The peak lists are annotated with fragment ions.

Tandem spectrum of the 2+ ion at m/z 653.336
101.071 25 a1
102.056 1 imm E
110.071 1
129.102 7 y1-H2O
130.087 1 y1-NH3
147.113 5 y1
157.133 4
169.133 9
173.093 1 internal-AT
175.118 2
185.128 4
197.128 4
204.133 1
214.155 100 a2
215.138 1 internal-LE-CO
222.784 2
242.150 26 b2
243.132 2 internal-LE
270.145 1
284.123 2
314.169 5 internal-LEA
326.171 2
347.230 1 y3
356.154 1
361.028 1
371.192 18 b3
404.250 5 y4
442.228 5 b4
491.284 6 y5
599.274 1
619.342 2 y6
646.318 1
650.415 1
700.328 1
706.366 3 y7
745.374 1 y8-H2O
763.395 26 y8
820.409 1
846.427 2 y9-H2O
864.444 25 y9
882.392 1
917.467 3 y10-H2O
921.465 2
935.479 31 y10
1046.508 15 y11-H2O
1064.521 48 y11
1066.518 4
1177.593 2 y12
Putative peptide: (+57.02)-ALEATGSQSGTVK
Assignment confidence: likely, 80%
Other contenders: none

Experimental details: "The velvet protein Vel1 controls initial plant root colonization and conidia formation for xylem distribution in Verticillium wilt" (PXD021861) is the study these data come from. Origin (species): Verticillium dahliae JR2. Sample details: strain: JR2; material: mycelium; medium: potato dextrose medium; time: 72 h growth; extract: GFP-Trap affinity pull-down. Enzyme used for proteolysis: trypsin. Instrument for these spectra: Q Exactive HF. Note that fragments of known charge are reported as if singly charged.